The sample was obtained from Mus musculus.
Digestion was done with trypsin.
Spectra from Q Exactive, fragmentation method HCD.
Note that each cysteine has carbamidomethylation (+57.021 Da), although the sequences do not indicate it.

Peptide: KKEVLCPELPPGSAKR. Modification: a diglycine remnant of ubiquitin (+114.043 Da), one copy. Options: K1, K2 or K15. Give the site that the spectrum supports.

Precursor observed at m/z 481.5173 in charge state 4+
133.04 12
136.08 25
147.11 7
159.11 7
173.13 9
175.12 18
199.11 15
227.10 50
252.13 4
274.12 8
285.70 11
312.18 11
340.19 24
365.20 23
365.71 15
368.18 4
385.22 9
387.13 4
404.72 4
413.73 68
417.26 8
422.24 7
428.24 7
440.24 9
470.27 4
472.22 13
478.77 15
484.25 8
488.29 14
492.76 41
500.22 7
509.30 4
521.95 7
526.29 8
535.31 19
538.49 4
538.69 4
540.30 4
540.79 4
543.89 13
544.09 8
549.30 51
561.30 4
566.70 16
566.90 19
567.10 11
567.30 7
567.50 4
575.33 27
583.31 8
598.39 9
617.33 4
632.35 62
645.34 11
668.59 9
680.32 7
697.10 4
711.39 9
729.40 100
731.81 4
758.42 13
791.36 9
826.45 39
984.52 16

Ion evidence (y7 2+ at 413.73, y5 at 632.35 and y6 at 729.40) fits K15, not K2. For y7 2+ at 413.73, y5 at 632.35 and y6 at 729.40, K15 gives a match and placement on K1 gives none. The residue carrying it is K15: KKEVLCPELPPGSAK[+114.0429]R.

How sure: 99%
Explained peaks: 133.04 [immonium C(cam)], 175.12 [y1], 199.11 [int(PE-CO)], 227.10 [int(PE)], 252.13 [int(PPG)], 274.12 [int(LC)], 340.19 [int(PEL)], 365.20 [y6 2+], 387.13 [int(CPE)], 404.72 [y7-H2O 2+], 413.73 [y7 2+], 417.26 [y2], 428.24 [b7 2+], 470.27 [y8 2+], 484.25 [b8-NH3 2+], 488.29 [y3], 492.76 [b8 2+], 500.22 [int(LCPE)], 540.30 [b9-H2O 2+], 540.79 [b9-NH3 2+], 549.30 [b9 2+], 575.33 [y4], 583.31 [y10 2+], 598.39 [b5], 632.35 [y5], 711.39 [y6-H2O], 729.40 [y6], 758.42 [b6], 826.45 [y7], 984.52 [b8]